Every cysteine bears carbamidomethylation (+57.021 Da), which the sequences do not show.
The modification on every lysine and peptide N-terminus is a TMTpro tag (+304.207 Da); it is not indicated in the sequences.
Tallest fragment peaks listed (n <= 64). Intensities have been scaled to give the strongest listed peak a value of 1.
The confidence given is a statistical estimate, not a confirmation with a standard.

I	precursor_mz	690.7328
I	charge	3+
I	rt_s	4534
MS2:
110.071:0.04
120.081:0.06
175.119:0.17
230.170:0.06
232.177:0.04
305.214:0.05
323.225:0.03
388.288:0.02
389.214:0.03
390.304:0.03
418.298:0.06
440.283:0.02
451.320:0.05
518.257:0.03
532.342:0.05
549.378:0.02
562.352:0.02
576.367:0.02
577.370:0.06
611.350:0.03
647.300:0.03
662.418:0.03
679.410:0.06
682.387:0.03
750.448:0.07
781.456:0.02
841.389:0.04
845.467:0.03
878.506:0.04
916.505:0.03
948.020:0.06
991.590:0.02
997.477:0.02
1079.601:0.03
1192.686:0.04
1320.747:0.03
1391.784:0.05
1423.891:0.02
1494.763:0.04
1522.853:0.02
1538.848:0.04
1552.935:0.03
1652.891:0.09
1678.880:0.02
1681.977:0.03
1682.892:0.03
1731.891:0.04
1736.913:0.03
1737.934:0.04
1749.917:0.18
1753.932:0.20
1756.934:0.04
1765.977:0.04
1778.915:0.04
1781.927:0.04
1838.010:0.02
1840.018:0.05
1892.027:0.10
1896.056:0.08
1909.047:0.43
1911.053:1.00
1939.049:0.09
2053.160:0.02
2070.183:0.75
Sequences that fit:
* LNFAQLKEEVDR (confidence 0.99)
Molecular formula: C80[13C]14H154N20[15N]4O27; Calculated monoisotopic mass: 2069.1766 Da; Precursor error: -0.0 ppm; Intensity explained: 38%; Order not fixed by the main ion series: V10-D11
Peak annotations: 175.119 = y1; 389.214 = y3; 518.257 = y4; 647.300 = y5; 1079.601 = y6; 1192.686 = y7; 1320.747 = y8; 1391.784 = y9; 1538.848 = y10; 1652.891 = y11; 418.298 = b1; 532.342 = b2; 679.410 = b3; 750.448 = b4; 878.506 = b5; 991.590 = b6; 1423.891 = b7; 1552.935 = b8; 1681.977 = b9; 1896.056 = b11; 390.304 = a1; 2070.183 = parent; 120.081 = imm. F; 305.214 = cleaved tag

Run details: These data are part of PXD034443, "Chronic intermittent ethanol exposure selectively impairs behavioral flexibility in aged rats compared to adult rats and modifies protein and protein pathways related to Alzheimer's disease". The sample under study is from Rattus norvegicus. Sample details: material: hippocampus; time: aged (70 weeks old at start); tmt mix: ethanol gavage and water gavage rats; fraction: 11. Digestion enzyme: trypsin. Acquired on Q Exactive HF.